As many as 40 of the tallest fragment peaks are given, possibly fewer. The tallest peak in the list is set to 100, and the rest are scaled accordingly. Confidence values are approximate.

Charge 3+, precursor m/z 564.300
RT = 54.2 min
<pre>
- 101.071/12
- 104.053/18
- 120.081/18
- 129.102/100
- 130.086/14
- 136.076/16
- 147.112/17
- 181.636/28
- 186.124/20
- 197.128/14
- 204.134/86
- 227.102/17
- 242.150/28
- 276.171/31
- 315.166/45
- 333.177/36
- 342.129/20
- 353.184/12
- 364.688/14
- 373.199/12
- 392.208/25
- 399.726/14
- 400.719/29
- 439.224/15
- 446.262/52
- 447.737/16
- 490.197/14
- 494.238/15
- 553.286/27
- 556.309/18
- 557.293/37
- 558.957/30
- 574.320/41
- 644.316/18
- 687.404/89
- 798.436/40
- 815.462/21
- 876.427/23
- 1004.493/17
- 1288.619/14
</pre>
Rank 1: KFKPEDMQLQIEGK 0.99
PTMs: none; Elemental formula: C75H123N19O23S; Calculated mass: 1689.8760 Da; Bonds covered: 10 of 13; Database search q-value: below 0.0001; Order not shown by the fragments: K1-F2, P4-D6
Labelled peaks:
| m/z | ion |
|---|---|
| 101.071 | imm. Q |
| 104.053 | imm. M |
| 120.081 | imm. F |
| 129.102 | y1-H2O |
| 130.086 | y1-NH3 |
| 147.112 | y1 |
| 186.124 | y2-H2O |
| 204.134 | y2 |
| 227.102 | int(PE) |
| 242.150 | int(QL) |
| 276.171 | b2 |
| 315.166 | y3-H2O |
| 333.177 | y3 |
| 342.129 | int(PED) |
| 364.688 | b6-NH3 2+ |
| 373.199 | b6 2+ |
| 399.726 | y7-NH3 2+ |
| 446.262 | y4 |
| 494.238 | b8-NH3 2+ |
| 556.309 | y5-H2O |
| 557.293 | y5-NH3 |
| 574.320 | y5 |
| 644.316 | y11 2+ |
| 687.404 | y6 |
| 798.436 | y7-NH3 |
| 815.462 | y7 |
| 876.427 | b7 |
| 1004.493 | b8 |

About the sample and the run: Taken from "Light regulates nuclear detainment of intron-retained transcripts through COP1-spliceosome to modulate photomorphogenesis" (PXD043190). Source organism: Arabidopsis thaliana. The sample: genotype: DCS2 overexpression (YFP tag); treatment: immunoprecipitation bait DCS2 (YFP tag). Proteins were digested with trypsin. Spectra from Orbitrap Fusion, fragmentation method HCD.